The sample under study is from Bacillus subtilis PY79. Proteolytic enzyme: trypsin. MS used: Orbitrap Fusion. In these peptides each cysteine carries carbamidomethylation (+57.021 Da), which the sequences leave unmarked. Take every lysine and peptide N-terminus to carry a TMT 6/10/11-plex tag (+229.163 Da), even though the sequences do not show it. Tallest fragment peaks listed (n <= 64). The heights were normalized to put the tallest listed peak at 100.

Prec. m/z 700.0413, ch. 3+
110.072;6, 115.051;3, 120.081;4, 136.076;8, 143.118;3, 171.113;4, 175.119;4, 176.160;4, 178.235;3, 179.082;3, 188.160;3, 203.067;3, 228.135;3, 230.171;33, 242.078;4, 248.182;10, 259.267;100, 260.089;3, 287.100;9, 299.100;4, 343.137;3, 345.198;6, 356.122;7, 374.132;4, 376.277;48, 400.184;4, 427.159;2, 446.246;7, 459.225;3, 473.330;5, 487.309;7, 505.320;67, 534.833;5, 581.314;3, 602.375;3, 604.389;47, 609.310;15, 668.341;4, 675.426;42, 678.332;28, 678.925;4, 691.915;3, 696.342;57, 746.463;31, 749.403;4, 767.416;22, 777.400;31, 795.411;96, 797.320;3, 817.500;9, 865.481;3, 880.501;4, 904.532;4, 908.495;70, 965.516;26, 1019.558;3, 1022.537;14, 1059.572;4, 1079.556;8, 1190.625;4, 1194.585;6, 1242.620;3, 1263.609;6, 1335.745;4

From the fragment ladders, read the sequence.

A precursor at m/z 700.0413 with charge 3+ means a neutral mass of 2097.102 Da.

Reading the y ions from the C-terminus, with water plus a proton (19.018) as the start:
y1 376.277: +357.259 = K(+229.16)
y2 505.320: +129.043 = E
y3 604.389: +99.069 = V
y4 675.426: +71.037 = A
y5 746.463: +71.037 = A
y6 817.500: +71.037 = A
y7 904.532: +87.032 = S
y8 1019.558: +115.026 = D
y(n) 1190.625: +171.067 = tentatively G + N, order unknown
Subtracting the last y ion from MH+: 907.48 = an unresolved gap

Take a proton (1.007) as the start and read the b series from the N-terminus:
b1 345.198: +344.191 = D with the terminal +229.16
b2 446.246: +101.048 = T
b3 609.310: +163.064 = Y
b4 696.342: +87.032 = S
b5 795.411: +99.069 = V
b6 908.495: +113.084 = L/I
b7 965.516: +57.021 = G
b8 1022.537: +57.021 = G
b9 1079.556: +57.019 = G
b10 1194.585: +115.029 = D

DTYSVIGGGDSAAAVEK matches; calculated mass 2097.100 Da. These steps cannot tell L from I.

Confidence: 99%
Peaks accounted for:
m/z 115.05: int. GG
m/z 136.08: immonium Y
m/z 143.12: int. IG-28
m/z 171.11: int. IG
m/z 203.07: int. DS
m/z 228.14: int. IGG
m/z 230.17: intact tag
m/z 242.08: int. GDS-18
m/z 260.09: int. GDS
m/z 287.10: int. GGGD
m/z 345.20: b(1)
m/z 376.28: y(1)
m/z 446.25: b(2)
m/z 487.31: y(2)-18
m/z 505.32: y(2)
m/z 581.31: a(3)
m/z 604.39: y(3)
m/z 609.31: b(3)
m/z 675.43: y(4)
m/z 678.33: b(4)-18
m/z 696.34: b(4)
m/z 746.46: y(5)
m/z 767.42: a(5)
m/z 777.40: b(5)-18
m/z 795.41: b(5)
m/z 817.50: y(6)
m/z 880.50: a(6)
m/z 904.53: y(7)
m/z 908.50: b(6)
m/z 965.52: b(7)
m/z 1019.56: y(8)
m/z 1022.54: b(8)
m/z 1079.56: b(9)
m/z 1190.63: y(11)
m/z 1194.59: b(10)
m/z 1263.61: b(11)-18